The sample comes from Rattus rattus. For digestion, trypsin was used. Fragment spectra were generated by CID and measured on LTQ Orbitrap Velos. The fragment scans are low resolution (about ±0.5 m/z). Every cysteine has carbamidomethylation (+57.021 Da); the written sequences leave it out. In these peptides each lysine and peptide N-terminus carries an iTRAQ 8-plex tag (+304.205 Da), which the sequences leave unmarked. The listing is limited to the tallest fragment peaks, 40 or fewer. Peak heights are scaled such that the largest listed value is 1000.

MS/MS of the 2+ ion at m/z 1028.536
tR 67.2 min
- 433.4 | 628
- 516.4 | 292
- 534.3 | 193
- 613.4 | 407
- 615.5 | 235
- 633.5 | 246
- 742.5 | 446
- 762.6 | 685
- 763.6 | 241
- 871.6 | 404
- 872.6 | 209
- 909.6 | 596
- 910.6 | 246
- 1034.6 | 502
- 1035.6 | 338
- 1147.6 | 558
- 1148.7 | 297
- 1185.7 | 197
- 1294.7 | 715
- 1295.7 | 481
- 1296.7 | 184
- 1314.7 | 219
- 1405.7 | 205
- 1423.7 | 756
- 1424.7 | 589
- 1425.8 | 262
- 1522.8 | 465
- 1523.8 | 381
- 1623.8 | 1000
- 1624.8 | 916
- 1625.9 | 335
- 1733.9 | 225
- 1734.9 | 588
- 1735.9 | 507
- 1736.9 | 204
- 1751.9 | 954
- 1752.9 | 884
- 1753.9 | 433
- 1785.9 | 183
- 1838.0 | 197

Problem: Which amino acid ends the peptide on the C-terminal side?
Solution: R (arginine).

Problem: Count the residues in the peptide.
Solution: Its length is 15 residues.

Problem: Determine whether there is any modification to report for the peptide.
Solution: None to report.

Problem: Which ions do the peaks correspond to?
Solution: 613.4 is y6 | 742.5 is y7 | 871.6 is y8 | 1034.6 is y9 | 1147.6 is y10 | 1294.7 is y11 | 1423.7 is y12 | 1522.8 is y13 | 1623.8 is y14 | 433.4 is b1 | 534.3 is b2 | 633.5 is b3 | 762.6 is b4 | 909.6 is b5 | 1185.7 is b7 | 1314.7 is b8 | 1405.7 is y12-H2O | 516.4 is b2-H2O | 615.5 is b3-H2O | 763.6 is b4 isotope | 872.6 is y8 isotope | 910.6 is b5 isotope | 1035.6 is y9 isotope | 1148.7 is y10 isotope | 1295.7 is y11 isotope | 1424.7 is y12 isotope | 1523.8 is y13 isotope | 1624.8 is y14 isotope

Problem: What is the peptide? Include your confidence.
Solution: QTVEFLYEENGGIPR
Confidence: 0.99
Close rivals: none